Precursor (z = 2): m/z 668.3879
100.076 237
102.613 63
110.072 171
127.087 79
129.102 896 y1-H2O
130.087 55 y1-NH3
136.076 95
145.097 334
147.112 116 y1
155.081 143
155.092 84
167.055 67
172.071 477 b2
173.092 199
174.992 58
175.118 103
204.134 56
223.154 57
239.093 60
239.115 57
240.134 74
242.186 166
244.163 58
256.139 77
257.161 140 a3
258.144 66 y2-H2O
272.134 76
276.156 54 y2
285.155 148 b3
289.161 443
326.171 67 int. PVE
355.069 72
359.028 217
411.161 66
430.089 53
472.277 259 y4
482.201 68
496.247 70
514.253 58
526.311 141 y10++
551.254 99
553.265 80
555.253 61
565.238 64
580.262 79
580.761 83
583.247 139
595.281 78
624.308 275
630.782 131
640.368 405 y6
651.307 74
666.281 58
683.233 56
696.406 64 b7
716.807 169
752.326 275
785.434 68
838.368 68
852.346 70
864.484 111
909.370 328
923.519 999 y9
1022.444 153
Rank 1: GNIKPSVPAPVEK
Conf.: 0.99
Mods: none
Calculated mass: 1334.7558 Da
Error: +4.1 ppm
Intensity explained: 40%
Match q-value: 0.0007
Stretches of unproven order: G1-N2, P5-V7, P8-A9, P10-V11

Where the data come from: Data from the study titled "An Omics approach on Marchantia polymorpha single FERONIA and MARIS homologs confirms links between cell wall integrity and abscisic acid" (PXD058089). The sample was prepared from Marchantia polymorpha. Conditions of this sample: run type: fraction series; material: thallus with rhizoids; pooled conditions: Tak-1, Tak-2, Mpfer-1, Mpmri-1; extract: strong cation exchange fractionation; fraction: SCX fraction 6. Proteolytic enzyme: trypsin. Acquired on Q Exactive Plus with HCD.